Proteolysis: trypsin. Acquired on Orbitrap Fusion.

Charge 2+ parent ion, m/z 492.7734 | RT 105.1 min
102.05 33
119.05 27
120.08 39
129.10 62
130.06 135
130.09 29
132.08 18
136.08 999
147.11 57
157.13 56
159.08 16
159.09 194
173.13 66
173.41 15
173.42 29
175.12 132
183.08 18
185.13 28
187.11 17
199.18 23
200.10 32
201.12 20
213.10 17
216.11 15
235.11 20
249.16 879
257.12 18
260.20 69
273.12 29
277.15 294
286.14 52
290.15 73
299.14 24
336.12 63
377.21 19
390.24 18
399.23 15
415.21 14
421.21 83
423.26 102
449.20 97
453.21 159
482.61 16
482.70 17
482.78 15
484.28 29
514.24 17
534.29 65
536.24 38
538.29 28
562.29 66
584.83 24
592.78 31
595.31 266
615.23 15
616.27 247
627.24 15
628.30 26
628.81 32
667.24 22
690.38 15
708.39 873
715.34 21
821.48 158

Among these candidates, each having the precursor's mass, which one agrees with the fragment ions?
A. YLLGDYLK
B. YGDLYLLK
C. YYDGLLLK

Option A. Series b and y, matched ions: 10 for A, 5 for B and 3 for C.

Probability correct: 99%
Peak annotations: y1-18 = 129.10 | y1-17 = 130.09 | Imm-Y = 136.08 | y1 = 147.11 | a2 = 249.16 | y2 = 260.20 | b2 = 277.15 | internal LGD = 286.14 | internal GDY = 336.12 | b3 = 390.24 | internal LLGD = 399.23 | y3 = 423.26 | internal LGDY = 449.20 | a5 = 534.29 | y4 = 538.29 | b5 = 562.29 | y5 = 595.31 | y6-18 = 690.38 | y6 = 708.39 | y7 = 821.48